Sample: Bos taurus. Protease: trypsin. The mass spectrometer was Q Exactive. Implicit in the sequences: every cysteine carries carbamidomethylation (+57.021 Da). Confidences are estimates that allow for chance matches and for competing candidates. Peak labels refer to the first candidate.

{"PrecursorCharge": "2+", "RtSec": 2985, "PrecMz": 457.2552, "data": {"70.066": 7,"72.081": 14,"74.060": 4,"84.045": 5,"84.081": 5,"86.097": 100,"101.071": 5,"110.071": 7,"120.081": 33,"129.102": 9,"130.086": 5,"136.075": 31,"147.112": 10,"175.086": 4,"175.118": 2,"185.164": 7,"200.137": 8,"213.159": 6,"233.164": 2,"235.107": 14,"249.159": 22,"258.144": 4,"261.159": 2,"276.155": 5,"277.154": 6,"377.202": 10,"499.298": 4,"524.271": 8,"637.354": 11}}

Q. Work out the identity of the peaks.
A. 147.112 y1+ +K, 276.155 y2+ +E, 377.202 y3+ +T, 524.271 y4+ +F, 637.354 y5+ +L, 277.154 b2+ +LY, 129.102 y1-H2O+, 130.086 y1-NH3+, 258.144 y2-H2O+, 249.159 a2+, 233.164 int LF-CO, 261.159 int LF, 74.060 imm. T, 84.045 imm. E-H2O, 84.081 imm. K-NH3, 86.097 imm. L/I, 120.081 imm. F, 136.075 imm. Y

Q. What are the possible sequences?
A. LYLFTEK, confident, 99%

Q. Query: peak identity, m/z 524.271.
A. That's y4+ at m/z 524.271, in other words the last 4 residues (FTEK), charge 1+.